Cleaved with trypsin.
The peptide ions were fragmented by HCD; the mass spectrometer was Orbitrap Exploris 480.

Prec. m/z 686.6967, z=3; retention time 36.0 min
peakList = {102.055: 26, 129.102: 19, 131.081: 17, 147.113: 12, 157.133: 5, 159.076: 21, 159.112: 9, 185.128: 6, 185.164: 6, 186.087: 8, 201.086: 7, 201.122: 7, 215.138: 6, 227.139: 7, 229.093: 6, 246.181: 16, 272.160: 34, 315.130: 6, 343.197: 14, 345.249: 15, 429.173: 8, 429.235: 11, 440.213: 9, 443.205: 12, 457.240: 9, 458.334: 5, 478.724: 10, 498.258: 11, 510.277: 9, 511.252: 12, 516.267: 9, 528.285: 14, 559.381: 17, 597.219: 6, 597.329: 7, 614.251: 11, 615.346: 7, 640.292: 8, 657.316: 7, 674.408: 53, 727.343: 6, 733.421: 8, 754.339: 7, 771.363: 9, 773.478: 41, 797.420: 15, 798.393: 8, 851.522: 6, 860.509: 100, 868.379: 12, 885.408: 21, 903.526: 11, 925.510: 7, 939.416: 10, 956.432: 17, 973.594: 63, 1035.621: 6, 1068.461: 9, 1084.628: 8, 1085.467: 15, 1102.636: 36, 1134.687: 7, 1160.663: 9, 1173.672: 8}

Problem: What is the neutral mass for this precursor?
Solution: The neutral mass is 2057.068 Da, from (m/z − 1.00728) × 3.

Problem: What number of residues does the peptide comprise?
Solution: 20 amino acid residues.

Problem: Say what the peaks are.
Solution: 147.113 [y1 +K]; 246.181 [y2 +V]; 345.249 [y3 +V]; 458.334 [y4 +L]; 559.381 [y5 +T]; 674.408 [y6 +D]; 773.478 [y7 +V]; 860.509 [y8 +S]; 973.594 [y9 +L]; 1102.636 [y10 +E]; 1173.672 [y11 +A]; 159.076 [b2 +SA]; 272.160 [b3 +L]; 343.197 [b4 +A]; 457.240 [b5 +N]; 657.316 [b7 +AE]; 771.363 [b8 +N]; 885.408 [b9 +N]; 129.102 [y1-H2O]; 1084.628 [y10-H2O]; 440.213 [b5-NH3]; 511.252 [b6-NH3]; 640.292 [b7-NH3]; 754.339 [b8-NH3]; 868.379 [b9-NH3]; 939.416 [b10-NH3]; 1068.461 [b11-NH3]; 131.081 [a2]; 157.133 [internal AL-CO]; 185.128 [internal AL]; 186.087 [internal AN]; 201.086 [internal AE]; 201.122 [internal LS]; 215.138 [internal TL]; 229.093 [internal NN]; 315.130 [internal NAE]; 429.173 [internal NAEN]; 429.235 [internal ELSV]; 102.055 [imm E]

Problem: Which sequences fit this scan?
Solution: SALANAENNAELSVDTLVVK (0.99)

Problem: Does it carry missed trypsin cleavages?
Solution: Zero missed sites.

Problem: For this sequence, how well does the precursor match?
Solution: By calculation the m/z is 686.6953, which means an error of +2.0 ppm.

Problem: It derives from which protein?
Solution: Large ribosomal subunit protein uL22 (rplV, B2UMT4), residues 53 to 72.

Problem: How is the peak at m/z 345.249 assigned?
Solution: At m/z 345.249 the ion is y3, which denotes the last 3 residues (VVK), charge 1+.